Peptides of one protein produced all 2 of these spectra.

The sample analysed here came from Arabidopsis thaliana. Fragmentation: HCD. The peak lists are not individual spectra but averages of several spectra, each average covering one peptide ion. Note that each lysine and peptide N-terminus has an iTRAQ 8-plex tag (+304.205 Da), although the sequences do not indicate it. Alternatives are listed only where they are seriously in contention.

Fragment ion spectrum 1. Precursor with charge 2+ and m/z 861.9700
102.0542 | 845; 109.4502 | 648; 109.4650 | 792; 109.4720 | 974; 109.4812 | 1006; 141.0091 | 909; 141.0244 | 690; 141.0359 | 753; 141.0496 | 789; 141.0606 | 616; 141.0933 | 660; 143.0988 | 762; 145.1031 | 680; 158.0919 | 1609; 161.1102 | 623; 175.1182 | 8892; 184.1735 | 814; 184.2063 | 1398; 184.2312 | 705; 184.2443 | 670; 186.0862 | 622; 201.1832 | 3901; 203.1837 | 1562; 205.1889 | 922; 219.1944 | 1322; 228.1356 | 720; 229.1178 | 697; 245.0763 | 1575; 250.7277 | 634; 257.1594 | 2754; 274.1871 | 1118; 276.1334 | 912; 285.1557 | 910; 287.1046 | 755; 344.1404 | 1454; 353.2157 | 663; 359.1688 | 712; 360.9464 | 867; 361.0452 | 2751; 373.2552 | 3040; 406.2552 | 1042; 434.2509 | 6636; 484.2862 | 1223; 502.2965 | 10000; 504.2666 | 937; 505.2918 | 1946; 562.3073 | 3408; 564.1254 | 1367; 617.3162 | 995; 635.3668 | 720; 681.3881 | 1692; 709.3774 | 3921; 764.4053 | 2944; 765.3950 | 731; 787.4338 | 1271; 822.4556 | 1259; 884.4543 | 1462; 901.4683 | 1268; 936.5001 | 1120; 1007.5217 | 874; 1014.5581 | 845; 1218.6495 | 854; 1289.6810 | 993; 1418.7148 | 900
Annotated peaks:
  175.1182 y1 +R
  274.1871 y2 +V
  373.2552 y3 +V
  502.2965 y4 +E
  617.3162 y5 +D
  787.4338 y7 +AV
  901.4683 y8 +N
  1014.5581 y9 +L
  1218.6495 y11 +GF
  1289.6810 y12 +A
  434.2509 b1 +E
  505.2918 b2 +A
  562.3073 b3 +G
  709.3774 b4 +F
  822.4556 b5 +L
  936.5001 b6 +N
  1007.5217 b7 +A
  158.0919 y1-NH3
  257.1594 y2-NH3
  484.2862 y4-H2O
  884.4543 y8-NH3
  406.2552 a1
  681.3881 a4
  186.0862 int NA
  228.1356 int LN
  229.1178 int EV
  245.0763 int DE
  276.1334 int AGF
  285.1557 int NAV
  344.1404 int VDE
  102.0542 imm(E)
First choice: EAGFLNAVDEVVR (almost certain, 99%)

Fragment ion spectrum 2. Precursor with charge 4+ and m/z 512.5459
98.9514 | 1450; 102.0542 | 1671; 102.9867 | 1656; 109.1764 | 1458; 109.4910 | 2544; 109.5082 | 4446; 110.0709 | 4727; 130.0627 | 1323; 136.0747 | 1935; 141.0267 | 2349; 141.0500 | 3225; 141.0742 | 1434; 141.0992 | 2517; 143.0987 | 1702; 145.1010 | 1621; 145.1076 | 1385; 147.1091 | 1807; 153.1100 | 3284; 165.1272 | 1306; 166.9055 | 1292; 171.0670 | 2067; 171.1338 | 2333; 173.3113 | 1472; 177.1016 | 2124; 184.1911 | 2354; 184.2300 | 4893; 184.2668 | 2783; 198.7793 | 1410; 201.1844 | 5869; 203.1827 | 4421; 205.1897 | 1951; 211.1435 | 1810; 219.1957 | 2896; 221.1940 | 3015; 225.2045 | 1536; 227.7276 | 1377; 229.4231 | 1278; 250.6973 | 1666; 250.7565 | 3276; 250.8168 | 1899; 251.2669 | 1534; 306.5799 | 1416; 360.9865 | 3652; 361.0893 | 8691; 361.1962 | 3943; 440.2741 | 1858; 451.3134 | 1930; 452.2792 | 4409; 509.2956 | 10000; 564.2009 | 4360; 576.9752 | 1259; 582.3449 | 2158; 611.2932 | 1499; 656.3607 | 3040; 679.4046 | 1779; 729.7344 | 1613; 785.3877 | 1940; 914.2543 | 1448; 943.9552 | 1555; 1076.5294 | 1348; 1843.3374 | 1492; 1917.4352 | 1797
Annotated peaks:
  451.3134 y1 +K
  582.3449 y2 +M
  679.4046 y3 +P
  452.2792 b1 +F
  509.2956 b2 +G
  656.3607 b3 +F
  785.3877 b4 +E
  102.0542 imm(E)
First choice: FGFEVNTLRPMK (almost certain, 99%)

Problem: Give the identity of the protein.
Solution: Glutamate--cysteine ligase, chloroplastic (GSH1, P46309).

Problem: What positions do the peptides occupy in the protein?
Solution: FGFEVNTLRPMK (117-128), EAGFLNAVDEVVR (480-492).

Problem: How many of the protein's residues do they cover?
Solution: A total of 25 of 522 residues (5%).